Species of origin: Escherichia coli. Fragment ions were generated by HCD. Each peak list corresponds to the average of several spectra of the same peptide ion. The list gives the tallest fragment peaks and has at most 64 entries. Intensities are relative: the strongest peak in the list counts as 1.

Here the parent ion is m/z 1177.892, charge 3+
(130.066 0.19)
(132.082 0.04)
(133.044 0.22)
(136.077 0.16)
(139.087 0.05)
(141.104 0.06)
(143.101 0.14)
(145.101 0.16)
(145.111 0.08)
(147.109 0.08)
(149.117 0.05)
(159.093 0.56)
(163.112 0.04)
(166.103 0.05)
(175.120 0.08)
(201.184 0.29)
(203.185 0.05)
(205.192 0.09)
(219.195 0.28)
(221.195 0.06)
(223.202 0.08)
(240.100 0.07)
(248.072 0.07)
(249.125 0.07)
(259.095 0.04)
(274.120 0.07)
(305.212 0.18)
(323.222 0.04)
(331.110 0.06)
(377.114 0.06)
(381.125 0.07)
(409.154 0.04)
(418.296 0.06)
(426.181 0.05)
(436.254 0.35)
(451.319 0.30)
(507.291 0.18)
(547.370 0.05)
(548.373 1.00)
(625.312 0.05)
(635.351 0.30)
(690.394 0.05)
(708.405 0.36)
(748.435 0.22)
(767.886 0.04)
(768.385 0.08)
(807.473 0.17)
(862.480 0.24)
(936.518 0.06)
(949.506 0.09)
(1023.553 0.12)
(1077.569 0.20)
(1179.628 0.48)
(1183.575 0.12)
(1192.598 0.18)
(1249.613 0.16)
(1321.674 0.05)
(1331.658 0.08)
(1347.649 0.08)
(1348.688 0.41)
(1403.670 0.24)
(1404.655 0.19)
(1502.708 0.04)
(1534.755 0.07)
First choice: (+304.21)-MAQLNSQN(+0.98)GVWSC(+57.02)TFVGYC(+57.02)SEVC(+57.02)PK(+304.21)
Posterior probability: 99%
Modifications: an iTRAQ 8-plex tag on the N-terminus, deamidation on N8, carbamidomethylation on C13, carbamidomethylation on C19, carbamidomethylation on C23 and an iTRAQ 8-plex tag on K25
Molecular formula: C138[13C]14H235N39[15N]2O47S4
Protein's organism: Escherichia coli
Labelled peaks:
- 133.044: Imm-C(cam)
- 136.077: Imm-Y
- 159.093: Imm-W
- 248.072: int SC(+57.02)
- 249.125: int TF
- 274.120: int WS
- 305.212: whole tag
- 377.114: int C(+57.02)SE
- 381.125: int GYC(+57.02)
- 409.154: int C(+57.02)TF
- 436.254: b1
- 451.319: y1
- 507.291: b2
- 548.373: y2
- 635.351: b3
- 690.394: y3-18
- 708.405: y3
- 748.435: b4
- 807.473: y4
- 862.480: b5
- 936.518: y5
- 949.506: b6
- 1023.553: y6
- 1077.569: b7
- 1183.575: y7
- 1192.598: b8
- 1249.613: b9
- 1331.658: b10-17
- 1348.688: b10
- 1403.670: y9
- 1404.655: y9 isotope
- 1534.755: b11